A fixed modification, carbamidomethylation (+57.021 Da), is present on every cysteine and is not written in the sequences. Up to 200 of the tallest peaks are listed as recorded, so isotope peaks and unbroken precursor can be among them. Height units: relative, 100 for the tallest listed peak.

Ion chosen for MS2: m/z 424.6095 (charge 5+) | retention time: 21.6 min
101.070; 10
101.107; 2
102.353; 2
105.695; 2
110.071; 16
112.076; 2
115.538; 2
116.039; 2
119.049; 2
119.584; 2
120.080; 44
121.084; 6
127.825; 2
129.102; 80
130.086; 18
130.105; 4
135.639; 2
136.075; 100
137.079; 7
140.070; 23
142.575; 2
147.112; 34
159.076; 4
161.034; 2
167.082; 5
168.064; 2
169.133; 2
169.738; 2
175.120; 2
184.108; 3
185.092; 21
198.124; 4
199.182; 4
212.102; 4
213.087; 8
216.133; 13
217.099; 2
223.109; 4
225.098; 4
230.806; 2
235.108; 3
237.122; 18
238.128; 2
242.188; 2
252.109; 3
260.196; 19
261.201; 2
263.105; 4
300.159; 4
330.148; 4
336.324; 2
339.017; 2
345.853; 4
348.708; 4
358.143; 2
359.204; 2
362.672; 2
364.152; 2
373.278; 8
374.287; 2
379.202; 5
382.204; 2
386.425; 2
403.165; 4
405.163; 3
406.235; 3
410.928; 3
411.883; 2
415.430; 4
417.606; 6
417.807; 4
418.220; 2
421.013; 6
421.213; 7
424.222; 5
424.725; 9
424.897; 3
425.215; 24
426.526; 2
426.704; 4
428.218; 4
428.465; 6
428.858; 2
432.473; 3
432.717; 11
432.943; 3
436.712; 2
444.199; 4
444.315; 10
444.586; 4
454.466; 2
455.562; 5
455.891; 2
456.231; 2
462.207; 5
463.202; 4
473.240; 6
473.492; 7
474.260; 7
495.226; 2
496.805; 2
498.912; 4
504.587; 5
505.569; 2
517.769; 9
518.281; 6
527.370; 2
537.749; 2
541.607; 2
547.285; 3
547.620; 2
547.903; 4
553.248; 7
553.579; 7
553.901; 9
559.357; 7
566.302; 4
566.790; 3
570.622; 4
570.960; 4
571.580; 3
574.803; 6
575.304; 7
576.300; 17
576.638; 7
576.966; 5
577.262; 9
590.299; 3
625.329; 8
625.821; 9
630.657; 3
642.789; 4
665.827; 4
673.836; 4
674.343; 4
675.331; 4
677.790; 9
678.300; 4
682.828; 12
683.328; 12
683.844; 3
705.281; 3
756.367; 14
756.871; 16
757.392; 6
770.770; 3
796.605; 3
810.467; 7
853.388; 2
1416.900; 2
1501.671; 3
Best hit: QTYSKFDTNSHNHDALLK (confidence 0.99)
Calculated mass: 2118.0130 Da
Mass error: -0.9 ppm
Share of listed intensity explained: 57%
Bonds covered: 16 of 17
Measured neutral mass: 2118.011 Da
Identified fragments:
  101.070 a1
  101.107 imm K
  110.071 imm H
  120.080 imm F
  121.084 imm F iso1
  129.102 y1-H2O
  130.086 y1-NH3
  130.105 y1-H2O iso1
  136.075 imm Y
  137.079 imm Y iso1
  147.112 y1
  212.102 b2-H2O
  213.087 b2-NH3
  225.098 int. SH
  235.108 int. FD-CO
  242.188 y2-H2O
  252.109 int. HN
  260.196 y2
  261.201 y2 iso1
  263.105 int. FD
  300.159 int. DAL
  348.708 y6(2+)
  364.152 int. FDT
  373.278 y3
  379.202 int. YSK
  421.013 precursor-H2O(5+)
  421.213 precursor-NH3(5+)
  426.704 b7-H2O(2+)
  444.315 y4
  455.562 y12(3+)
  462.207 b4-H2O
  474.260 y8(2+)
  504.587 y13(3+)
  517.769 y9(2+)
  547.285 y14(3+)
  547.620 y14(3+) iso1
  559.357 y5
  574.803 y10(2+)
  575.304 y10(2+) iso1
  576.300 y15(3+)
  576.638 y15(3+) iso1
  590.299 b5-H2O
  625.329 y11(2+)
  630.657 y16(3+)
  673.836 y12-H2O(2+)
  674.343 y12-H2O(2+) iso1
  682.828 y12(2+)
  683.328 y12(2+) iso1
  756.367 y13(2+)
  756.871 y13(2+) iso1
  810.467 y7
  853.388 b7-NH3

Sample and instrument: Source species: Homo sapiens. Enzyme used for proteolysis: trypsin. The experiment used HCD for fragmentation.